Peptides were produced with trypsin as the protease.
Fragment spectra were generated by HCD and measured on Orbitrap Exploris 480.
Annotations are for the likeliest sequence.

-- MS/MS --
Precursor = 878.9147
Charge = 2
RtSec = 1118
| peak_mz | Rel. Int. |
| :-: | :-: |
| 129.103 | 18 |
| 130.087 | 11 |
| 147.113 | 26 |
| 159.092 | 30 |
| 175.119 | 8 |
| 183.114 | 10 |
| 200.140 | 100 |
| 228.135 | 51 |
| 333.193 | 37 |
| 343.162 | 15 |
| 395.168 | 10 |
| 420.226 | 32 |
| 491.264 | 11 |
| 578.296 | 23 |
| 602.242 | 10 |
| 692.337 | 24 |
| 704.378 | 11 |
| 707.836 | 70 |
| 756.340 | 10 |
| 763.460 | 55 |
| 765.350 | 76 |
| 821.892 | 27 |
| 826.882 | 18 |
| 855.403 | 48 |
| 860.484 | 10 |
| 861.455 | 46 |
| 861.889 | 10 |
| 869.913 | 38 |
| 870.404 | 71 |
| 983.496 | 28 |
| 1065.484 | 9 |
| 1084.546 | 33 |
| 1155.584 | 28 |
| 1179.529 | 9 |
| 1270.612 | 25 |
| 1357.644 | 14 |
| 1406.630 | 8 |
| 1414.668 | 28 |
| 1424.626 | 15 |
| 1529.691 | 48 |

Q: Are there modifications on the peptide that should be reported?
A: Yep: deamidation on N3.

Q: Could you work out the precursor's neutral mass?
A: 1755.815 Da [(m/z − 1.00728) × 2].

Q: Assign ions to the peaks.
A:
147.113: y1
333.193: y2
420.226: y3
491.264: y4
578.296: y5
692.337: y6
855.403: y7
983.496: y8
1084.546: y9
1155.584: y10
1270.612: y11
1357.644: y12
1414.668: y13
707.836: y13++
1529.691: y14
765.350: y14++
821.892: y15++
228.135: b2
343.162: b3
602.242: b6
1065.484: b10
1179.529: b11
1424.626: b14
129.103: y1-H2O
130.087: y1-NH3
756.340: y14-H2O++
1406.630: b14-H2O
200.140: a2
869.913: prec-H2O++
870.404: prec-NH3++
159.092: W immonium

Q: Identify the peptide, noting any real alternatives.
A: NLN(deam)GSDATKYNSASWK (0.99)

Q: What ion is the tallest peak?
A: The peak at m/z 200.140 belongs to a2, i.e. the first 2 residues (NL), charge 1+, minus CO.

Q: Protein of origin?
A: Porin (DVU_0799, Q72DY0, Nitratidesulfovibrio vulgaris), residues 210 to 225.